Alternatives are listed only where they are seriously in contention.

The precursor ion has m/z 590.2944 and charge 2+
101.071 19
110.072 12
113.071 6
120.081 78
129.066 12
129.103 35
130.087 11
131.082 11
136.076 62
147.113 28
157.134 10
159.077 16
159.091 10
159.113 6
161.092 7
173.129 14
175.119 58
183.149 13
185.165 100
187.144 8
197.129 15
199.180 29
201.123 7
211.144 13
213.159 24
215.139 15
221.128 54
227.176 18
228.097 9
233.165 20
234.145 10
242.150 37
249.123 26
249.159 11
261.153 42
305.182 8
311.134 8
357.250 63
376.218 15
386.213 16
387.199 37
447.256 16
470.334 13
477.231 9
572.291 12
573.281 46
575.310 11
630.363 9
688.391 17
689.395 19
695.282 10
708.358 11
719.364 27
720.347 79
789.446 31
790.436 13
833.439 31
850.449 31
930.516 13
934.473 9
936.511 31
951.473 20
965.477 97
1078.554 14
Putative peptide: GTSTLFWPN(deam)R, probability 98%
Molecular formula: C54H78N14O16; Monoisotopic mass: 1178.5720 Da; Mass error: +1.9 ppm; Explained intensity: 25%; Protein: 3-methylcrotonyl-CoA carboxylase, putative (Tb08.10K10.840, Q57YQ4); Protein positions: 493-502; Observed mass: 1178.574 Da
Ion assignments:
mz,ion
120.081,Imm-F
131.082,a2
159.077,b2
159.091,Imm-W
175.119,y1
228.097,b3-H2O
387.199,y3
573.281,y4
720.347,y5
833.439,y6
934.473,y7

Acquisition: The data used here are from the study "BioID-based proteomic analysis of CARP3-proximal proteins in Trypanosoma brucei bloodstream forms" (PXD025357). Organism of origin: Trypanosoma brucei. Cleavage enzyme: trypsin. MS/MS acquired on Q Exactive. Fragments with a clear isotope pattern were recalculated as singly charged ions.